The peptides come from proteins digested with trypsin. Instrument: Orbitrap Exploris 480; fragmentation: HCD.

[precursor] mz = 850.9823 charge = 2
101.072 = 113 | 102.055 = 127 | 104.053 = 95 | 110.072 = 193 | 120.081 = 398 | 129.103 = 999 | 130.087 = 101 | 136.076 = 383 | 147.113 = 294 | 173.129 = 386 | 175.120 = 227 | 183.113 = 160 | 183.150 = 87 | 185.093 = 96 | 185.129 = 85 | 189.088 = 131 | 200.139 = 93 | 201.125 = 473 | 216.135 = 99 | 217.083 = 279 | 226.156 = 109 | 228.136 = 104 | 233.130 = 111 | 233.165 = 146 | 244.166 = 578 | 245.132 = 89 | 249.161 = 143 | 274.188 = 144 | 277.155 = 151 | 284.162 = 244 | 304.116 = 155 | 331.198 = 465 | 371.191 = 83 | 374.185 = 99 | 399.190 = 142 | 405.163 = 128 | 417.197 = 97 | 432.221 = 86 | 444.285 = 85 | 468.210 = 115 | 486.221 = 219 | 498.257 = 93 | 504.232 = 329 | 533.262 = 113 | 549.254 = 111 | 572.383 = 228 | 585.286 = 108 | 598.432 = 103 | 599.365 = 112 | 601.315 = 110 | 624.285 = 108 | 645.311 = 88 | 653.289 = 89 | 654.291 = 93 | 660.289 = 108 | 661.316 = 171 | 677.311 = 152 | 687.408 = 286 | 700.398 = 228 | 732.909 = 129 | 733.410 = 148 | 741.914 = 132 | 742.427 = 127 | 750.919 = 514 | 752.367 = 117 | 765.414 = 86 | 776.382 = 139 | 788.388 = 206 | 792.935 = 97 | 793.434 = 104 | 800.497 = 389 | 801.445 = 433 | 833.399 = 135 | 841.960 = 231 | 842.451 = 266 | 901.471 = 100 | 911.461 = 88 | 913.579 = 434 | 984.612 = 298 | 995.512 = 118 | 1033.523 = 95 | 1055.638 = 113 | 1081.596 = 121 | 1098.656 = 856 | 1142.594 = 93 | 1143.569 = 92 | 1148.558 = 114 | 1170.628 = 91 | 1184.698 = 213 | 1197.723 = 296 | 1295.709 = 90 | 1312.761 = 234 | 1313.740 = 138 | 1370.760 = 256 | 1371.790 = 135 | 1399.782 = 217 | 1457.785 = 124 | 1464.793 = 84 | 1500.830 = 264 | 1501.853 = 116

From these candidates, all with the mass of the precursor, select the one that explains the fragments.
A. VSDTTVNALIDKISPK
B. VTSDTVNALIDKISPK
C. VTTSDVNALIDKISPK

C: VTTSDVNALIDKISPK.

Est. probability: 99%
Fragment annotation: {"y1-H2O": 129.103, "y1-NH3": 130.087, "y1": 147.113, "a2": 173.129, "b2-H2O": 183.113, "internal SP": 185.093, "internal AL": 185.129, "internal TS": 189.088, "b2": 201.125, "y2-H2O": 226.156, "y2": 244.166, "b3-H2O": 284.162, "internal TSD": 304.116, "y3": 331.198, "b4-H2O": 371.191, "internal TTSD": 405.163, "y4": 444.285, "b5-H2O": 486.221, "b5": 504.232, "y5": 572.383, "b6-H2O": 585.286, "y11++": 599.365, "y6": 687.408, "y13++": 700.398, "y14-H2O++": 741.914, "y14++": 750.919, "b8": 788.388, "y15-NH3++": 792.935, "y15-NH3++ 13C": 793.434, "y7": 800.497, "y15++": 801.445, "b9": 901.471, "y8": 913.579, "y9": 984.612, "y10": 1098.656, "y11": 1197.723, "y12-NH3": 1295.709, "y12": 1312.761, "b13": 1370.760, "y13": 1399.782, "b14": 1457.785, "y14": 1500.830}